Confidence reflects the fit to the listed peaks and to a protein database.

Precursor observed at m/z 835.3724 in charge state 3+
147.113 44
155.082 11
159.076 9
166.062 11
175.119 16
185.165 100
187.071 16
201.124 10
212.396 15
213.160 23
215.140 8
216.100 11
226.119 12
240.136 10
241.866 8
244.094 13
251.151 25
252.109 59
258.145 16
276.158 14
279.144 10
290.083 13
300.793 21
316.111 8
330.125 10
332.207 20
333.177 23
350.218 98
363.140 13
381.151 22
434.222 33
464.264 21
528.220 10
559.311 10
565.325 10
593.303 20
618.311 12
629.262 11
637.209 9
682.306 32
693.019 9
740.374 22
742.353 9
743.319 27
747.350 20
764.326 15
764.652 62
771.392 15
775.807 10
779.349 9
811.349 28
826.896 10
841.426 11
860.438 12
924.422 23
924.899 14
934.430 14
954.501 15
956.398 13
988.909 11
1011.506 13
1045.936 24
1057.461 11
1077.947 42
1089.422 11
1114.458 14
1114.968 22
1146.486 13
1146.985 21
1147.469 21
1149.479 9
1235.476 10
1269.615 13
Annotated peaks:
147.113  y1 +K
276.158  y2 +E
333.177  y3 +G
434.222  y4 +T
682.306  y6 +TM[+15.9949]
811.349  y7 +E
924.422  y8 +L
1235.476  y10 +C[+57.0215]E[+21.9819]
775.807  y13++ +GEE
956.398  y16++ +FTL
1077.947  y18++ +NE
1146.486  y19++ +H
764.652  y19+++
213.160  b2 +VI
350.218  b3 +H
464.264  b4 +N
593.303  b5 +E
740.374  b6 +F
841.426  b7 +T
954.501  b8 +L
1269.615  b11 +GEE
1114.968  b19++
258.145  y2-H2O
618.311  y6-CH4SO
747.350  y7-CH4SO
860.438  y8-CH4SO
1057.461  y9-H2O
332.207  b3-H2O
185.165  a2
159.076  internal TG
187.071  internal GE
215.140  internal TL
216.100  internal NE-CO
244.094  internal NE
251.151  internal IH
252.109  internal HN
290.083  internal EC[+57.0215]
363.140  internal HNE-H2O
381.151  internal HNE
528.220  internal HNEF
1146.985  y19++ M+1
Leading candidate: VIHNEFTLGEEC[+57.0215]ELETM[+15.9949]TGEK with a sodium ion in place of a proton (+21.982 Da) (unlocalised) (prob. 0.90)
Protein's organism: Rattus norvegicus | Observed mass: 2503.095 Da

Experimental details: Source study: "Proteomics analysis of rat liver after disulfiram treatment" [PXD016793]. The sample was sourced from Rattus norvegicus. Sample details: strain: Sprague-Dawley; material: liver; treatment: none (standard diet alone); dose: 0 mg/kg body weight; medium: standard diet; time: 12 weeks. Digestion: trypsin. The mass spectrometer used was Q Exactive, with HCD as the fragmentation method.